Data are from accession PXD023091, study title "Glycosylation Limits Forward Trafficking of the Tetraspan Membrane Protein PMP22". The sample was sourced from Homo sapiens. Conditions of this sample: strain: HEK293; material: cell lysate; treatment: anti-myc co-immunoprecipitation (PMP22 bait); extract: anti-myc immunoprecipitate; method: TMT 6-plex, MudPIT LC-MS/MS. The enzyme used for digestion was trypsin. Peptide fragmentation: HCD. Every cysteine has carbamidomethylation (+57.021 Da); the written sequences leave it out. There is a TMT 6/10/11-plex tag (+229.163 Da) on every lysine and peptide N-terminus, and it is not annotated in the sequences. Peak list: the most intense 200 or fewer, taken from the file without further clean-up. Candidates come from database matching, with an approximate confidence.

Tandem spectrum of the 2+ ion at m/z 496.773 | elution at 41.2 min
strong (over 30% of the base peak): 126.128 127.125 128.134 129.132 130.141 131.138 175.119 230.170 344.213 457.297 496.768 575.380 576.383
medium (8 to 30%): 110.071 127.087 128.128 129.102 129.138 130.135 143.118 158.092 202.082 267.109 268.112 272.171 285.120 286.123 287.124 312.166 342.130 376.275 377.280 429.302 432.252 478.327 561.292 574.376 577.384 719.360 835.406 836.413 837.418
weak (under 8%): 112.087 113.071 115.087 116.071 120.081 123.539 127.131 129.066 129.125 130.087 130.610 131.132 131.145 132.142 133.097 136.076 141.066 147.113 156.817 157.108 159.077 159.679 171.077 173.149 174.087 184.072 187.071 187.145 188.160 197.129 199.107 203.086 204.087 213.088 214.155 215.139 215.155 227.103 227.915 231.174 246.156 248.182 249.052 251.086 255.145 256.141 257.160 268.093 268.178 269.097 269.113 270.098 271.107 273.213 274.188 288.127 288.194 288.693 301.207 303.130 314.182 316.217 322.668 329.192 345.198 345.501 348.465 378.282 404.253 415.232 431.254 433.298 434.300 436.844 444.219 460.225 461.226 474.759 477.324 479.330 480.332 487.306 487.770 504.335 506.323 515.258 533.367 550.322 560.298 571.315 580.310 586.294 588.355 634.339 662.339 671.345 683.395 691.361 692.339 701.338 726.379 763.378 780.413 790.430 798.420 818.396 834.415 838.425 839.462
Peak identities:
y1: 175.119
y2: 274.188
y6: 692.339
b1: 301.207
b2: 432.252
b3: 561.292
b4: 662.339
b5: 719.360
y1-H2O: 157.108
y1-NH3: 158.092
y2-NH3: 257.160
y3-NH3: 314.182
y4-NH3: 415.232
a1: 273.213
a2: 404.253
a4: 634.339
a5: 691.361
precursor-H2O²⁺: 487.770
imm(R-NH3): 112.087
tag ion: 230.170
reporter: 126.128
reporter: 127.125
reporter: 127.131
reporter: 128.128
reporter: 128.134
reporter: 129.125
reporter: 129.132
reporter: 129.138
reporter: 130.135
reporter: 130.141
reporter: 131.132
reporter: 131.138
reporter: 131.145
reporter iso1: 132.142
tag ion iso1: 231.174
Peptide: AMETGVR, probability 98%
Modified residues: only the fixed ones
Calculated mass: 991.5324 Da
Source protein: WD repeat domain phosphoinositide-interacting protein 4 (WDR45, Q9Y484)
Position in protein: 24-30